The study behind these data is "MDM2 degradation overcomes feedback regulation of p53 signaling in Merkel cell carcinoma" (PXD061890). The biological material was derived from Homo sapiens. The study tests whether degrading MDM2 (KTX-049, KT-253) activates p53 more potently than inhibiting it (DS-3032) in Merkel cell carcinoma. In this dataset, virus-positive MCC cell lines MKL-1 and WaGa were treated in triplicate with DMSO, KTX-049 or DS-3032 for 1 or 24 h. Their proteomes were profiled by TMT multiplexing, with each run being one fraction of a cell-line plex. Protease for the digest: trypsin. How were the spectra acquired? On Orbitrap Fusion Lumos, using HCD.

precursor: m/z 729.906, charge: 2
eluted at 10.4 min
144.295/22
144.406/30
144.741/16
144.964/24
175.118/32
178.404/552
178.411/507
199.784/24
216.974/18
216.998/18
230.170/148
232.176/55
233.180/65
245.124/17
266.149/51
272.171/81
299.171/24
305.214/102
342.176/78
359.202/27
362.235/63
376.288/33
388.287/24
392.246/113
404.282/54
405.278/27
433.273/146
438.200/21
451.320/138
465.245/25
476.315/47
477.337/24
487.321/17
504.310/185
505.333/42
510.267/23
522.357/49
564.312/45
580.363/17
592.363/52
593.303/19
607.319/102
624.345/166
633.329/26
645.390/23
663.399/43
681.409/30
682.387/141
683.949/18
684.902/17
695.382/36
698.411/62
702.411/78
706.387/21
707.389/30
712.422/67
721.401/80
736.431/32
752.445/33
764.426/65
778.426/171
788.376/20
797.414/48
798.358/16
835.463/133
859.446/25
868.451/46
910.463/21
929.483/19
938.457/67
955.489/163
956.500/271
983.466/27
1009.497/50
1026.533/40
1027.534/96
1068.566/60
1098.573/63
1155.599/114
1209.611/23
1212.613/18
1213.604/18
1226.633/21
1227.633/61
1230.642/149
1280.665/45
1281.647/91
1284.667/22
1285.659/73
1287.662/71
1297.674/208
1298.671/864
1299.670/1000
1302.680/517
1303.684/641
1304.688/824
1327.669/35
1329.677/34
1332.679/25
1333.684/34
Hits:
1) (tmtpro)-GAAPYAPPAPSR	high, 99%
Formula: C60[13C]7H104N16[15N]2O18; Monoisotopic mass: 1457.7952 Da; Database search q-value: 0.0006; Source protein: Forkhead box protein O6 (FOXO6, A8MYZ6); Residues: 361-372; Neutral mass: 1457.797 Da; Residues the ladder does not order: P4-Y5, P7-A9, P10-S11
Ions assigned: y1 = 175.118 | y3 = 359.202 | y6 = 624.345 | y7 = 695.382 | y9 = 955.489 | y10 = 1026.533 | b1 = 362.235 | b2 = 433.273 | b3 = 504.310 | b5 = 764.426 | b6 = 835.463 | y2-NH3 = 245.124 | y3-NH3 = 342.176 | y5-NH3 = 510.267 | y6-NH3 = 607.319 | a2 = 405.278 | a3 = 476.315 | a5 = 736.431 | intact tag = 305.214